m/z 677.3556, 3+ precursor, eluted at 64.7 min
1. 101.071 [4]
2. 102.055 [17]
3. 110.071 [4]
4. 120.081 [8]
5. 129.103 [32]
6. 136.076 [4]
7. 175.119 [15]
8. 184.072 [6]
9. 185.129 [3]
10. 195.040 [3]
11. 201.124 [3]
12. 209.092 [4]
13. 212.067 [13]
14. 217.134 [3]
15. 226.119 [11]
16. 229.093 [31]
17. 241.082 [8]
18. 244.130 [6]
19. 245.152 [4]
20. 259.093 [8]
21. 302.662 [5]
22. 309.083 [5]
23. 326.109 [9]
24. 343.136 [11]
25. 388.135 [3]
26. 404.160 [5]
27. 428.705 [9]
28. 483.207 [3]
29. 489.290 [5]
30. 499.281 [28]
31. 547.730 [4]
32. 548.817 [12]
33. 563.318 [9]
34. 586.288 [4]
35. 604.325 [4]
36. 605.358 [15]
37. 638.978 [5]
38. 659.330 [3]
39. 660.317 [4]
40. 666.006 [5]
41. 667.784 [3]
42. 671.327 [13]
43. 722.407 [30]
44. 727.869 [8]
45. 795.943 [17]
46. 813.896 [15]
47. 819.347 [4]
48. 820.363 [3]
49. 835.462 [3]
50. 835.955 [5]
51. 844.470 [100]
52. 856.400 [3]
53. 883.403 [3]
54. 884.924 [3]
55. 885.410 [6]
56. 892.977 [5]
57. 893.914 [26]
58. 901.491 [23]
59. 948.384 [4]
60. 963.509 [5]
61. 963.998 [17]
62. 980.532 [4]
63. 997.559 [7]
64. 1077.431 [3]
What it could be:
* NNNPFSFLVPPKESQRR, probability 0.99
Calculated mass: 2029.0494 Da
Explained intensity: 57%
Backbone bonds with an ion: 8 of 16
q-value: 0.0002
Observed mass: 2029.045 Da
Residues whose order the peaks leave open: S6-F7, P10-R16
Peaks accounted for:
1. 101.071 [4] = Q immonium
2. 102.055 [17] = E immonium
3. 110.071 [4] = ?
4. 120.081 [8] = F immonium
5. 129.103 [32] = ?
6. 136.076 [4] = ?
7. 175.119 [15] = y1
8. 184.072 [6] = ?
9. 185.129 [3] = ?
10. 195.040 [3] = ?
11. 201.124 [3] = ?
12. 209.092 [4] = ?
13. 212.067 [13] = b2-NH3
14. 217.134 [3] = ?
15. 226.119 [11] = ?
16. 229.093 [31] = b2
17. 241.082 [8] = ?
18. 244.130 [6] = ?
19. 245.152 [4] = ?
20. 259.093 [8] = ?
21. 302.662 [5] = ?
22. 309.083 [5] = ?
23. 326.109 [9] = b3-NH3
24. 343.136 [11] = b3
25. 388.135 [3] = ?
26. 404.160 [5] = ?
27. 428.705 [9] = ?
28. 483.207 [3] = ?
29. 489.290 [5] = ?
30. 499.281 [28] = y8++
31. 547.730 [4] = ?
32. 548.817 [12] = y9++
33. 563.318 [9] = y14+++
34. 586.288 [4] = ?
35. 604.325 [4] = ?
36. 605.358 [15] = y10++
37. 638.978 [5] = ?
38. 659.330 [3] = ?
39. 660.317 [4] = ?
40. 666.006 [5] = ?
41. 667.784 [3] = ?
42. 671.327 [13] = ?
43. 722.407 [30] = y12++
44. 727.869 [8] = ?
45. 795.943 [17] = y13++
46. 813.896 [15] = ?
47. 819.347 [4] = ?
48. 820.363 [3] = ?
49. 835.462 [3] = y14-H2O++
50. 835.955 [5] = y14-NH3++
51. 844.470 [100] = y14++
52. 856.400 [3] = ?
53. 883.403 [3] = ?
54. 884.924 [3] = ?
55. 885.410 [6] = ?
56. 892.977 [5] = y15-NH3++
57. 893.914 [26] = ?
58. 901.491 [23] = y15++
59. 948.384 [4] = ?
60. 963.509 [5] = ?
61. 963.998 [17] = ?
62. 980.532 [4] = y8-NH3
63. 997.559 [7] = y8
64. 1077.431 [3] = ?

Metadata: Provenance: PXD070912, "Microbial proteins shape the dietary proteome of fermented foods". Enzyme used for proteolysis: trypsin. Recorded with HCD fragmentation (instrument: Orbitrap Exploris 480).